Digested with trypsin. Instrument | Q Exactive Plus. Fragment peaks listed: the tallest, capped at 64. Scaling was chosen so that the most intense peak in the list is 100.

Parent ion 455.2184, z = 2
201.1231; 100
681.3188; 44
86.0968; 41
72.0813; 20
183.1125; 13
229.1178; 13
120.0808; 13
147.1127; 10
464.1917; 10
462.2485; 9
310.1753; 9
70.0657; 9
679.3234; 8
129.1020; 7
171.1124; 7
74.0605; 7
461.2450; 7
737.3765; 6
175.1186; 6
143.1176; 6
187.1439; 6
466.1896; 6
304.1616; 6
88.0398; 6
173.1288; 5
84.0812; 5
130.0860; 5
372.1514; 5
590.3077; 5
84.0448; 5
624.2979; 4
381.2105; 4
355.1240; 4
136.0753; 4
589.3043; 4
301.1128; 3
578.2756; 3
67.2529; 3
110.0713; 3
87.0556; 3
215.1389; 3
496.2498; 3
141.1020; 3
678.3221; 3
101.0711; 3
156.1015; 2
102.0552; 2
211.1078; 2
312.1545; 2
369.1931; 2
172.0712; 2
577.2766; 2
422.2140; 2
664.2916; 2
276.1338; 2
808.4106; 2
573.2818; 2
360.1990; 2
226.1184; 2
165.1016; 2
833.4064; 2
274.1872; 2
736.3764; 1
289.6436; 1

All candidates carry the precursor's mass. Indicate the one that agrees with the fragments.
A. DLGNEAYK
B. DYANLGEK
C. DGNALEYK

A

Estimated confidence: near certain, 98%
Fragment annotation:
- 147.11: y1
- 310.18: y2
- 381.21: y3
- 624.30: y5
- 681.32: y6
- 229.12: b2
- 129.10: y1-H2O
- 130.09: y1-NH3
- 664.29: y6-NH3
- 211.11: b2-H2O
- 88.04: a1
- 201.12: a2
- 172.07: internal GN
- 301.11: internal GNE
- 372.15: internal GNEA
- 84.04: Imm-E-H2O
- 84.08: Imm-K-NH3
- 86.10: Imm-L/I
- 87.06: Imm-N
- 102.06: Imm-E
- 136.08: Imm-Y
Probable second peptide in the scan: VAFQTANR (2+), giving b2 171.11, y1 175.12, y3 360.20, y4 461.25, y5 589.30, y6 736.38